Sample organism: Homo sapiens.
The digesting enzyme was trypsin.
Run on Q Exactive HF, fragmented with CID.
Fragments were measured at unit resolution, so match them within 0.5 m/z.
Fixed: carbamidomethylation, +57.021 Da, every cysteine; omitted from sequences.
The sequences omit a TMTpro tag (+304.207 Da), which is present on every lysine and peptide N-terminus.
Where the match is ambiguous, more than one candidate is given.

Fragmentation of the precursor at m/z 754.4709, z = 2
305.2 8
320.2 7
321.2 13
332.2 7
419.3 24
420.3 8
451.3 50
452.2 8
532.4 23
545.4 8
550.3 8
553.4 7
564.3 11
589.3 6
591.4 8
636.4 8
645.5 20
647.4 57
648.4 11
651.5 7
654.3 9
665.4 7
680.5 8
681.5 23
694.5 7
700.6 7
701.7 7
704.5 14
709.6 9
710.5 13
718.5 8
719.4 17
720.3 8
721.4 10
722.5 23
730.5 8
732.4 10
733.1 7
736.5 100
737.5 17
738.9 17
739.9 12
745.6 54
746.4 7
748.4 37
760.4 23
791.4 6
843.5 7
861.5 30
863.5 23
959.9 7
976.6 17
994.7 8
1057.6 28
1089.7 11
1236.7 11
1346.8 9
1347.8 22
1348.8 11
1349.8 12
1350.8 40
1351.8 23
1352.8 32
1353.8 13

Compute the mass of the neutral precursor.
Using (m/z − 1.00728) × 2, the mass is 1506.927 Da.

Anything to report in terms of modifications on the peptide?
Nope.

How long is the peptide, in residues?
Its length is 8 residues.

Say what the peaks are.
451.3 y1+ +K
550.3 y2+ +V
647.4 y3+ +P
748.4 y4+ +T
863.5 y5+ +D
976.6 y6+ +L
1089.7 y7+ +L
545.4 y7++
419.3 b1+ +N
532.4 b2+ +L
645.5 b3+ +L
760.4 b4+ +D
861.5 b5+ +T
1057.6 b7+ +PV
730.5 y4-H2O+
843.5 b5-H2O+
732.4 a4+
745.6 p-H2O++
420.3 b1+ 13C
452.2 y1+ 13C
648.4 y3+ 13C

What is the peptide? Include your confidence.
NLLDTPVK
ID confidence: 99%

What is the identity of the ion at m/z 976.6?
The ion at m/z 976.6 is y6+, corresponding to the last 6 residues (LDTPVK), charge 1+.

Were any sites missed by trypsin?
None.